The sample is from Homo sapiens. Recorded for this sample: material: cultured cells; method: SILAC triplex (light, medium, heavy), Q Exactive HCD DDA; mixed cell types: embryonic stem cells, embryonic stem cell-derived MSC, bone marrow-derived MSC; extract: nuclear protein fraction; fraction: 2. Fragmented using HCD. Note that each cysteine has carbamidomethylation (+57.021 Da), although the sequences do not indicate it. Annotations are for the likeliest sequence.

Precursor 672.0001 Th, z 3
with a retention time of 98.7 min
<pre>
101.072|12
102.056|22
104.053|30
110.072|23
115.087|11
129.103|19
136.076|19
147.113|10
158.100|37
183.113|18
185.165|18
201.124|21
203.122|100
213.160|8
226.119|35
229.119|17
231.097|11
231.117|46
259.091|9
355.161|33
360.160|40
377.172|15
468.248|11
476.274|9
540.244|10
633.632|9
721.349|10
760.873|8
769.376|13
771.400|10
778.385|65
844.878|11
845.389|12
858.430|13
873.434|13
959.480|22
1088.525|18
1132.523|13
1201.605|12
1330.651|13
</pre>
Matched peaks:
ion	m/z
y1+	147.113
y4+	476.274
y7+	771.400
y8+	858.430
y9+	959.480
y10+	1088.525
y11+	1201.605
y12+	1330.651
y14++	778.385
b2+	231.117
b3+	360.160
y1-H2O+	129.103
y13-NH3++	721.349
y14-H2O++	769.376
a2+	203.122
internal SL-H2O	183.113
internal SL	201.124
internal PQ	226.119
internal VE	229.119
internal ET	231.097
internal PQE	355.161
internal PQEL	468.248
imm(Q)	101.072
imm(E)	102.056
imm(M)	104.053
imm(H)	110.072
First choice: MVEVPQELETSTGHSLEK - 0.99
PTMs: none | Monoisotopic mass: 2012.9725 Da | Error: +3.0 ppm | Intensity explained: 77%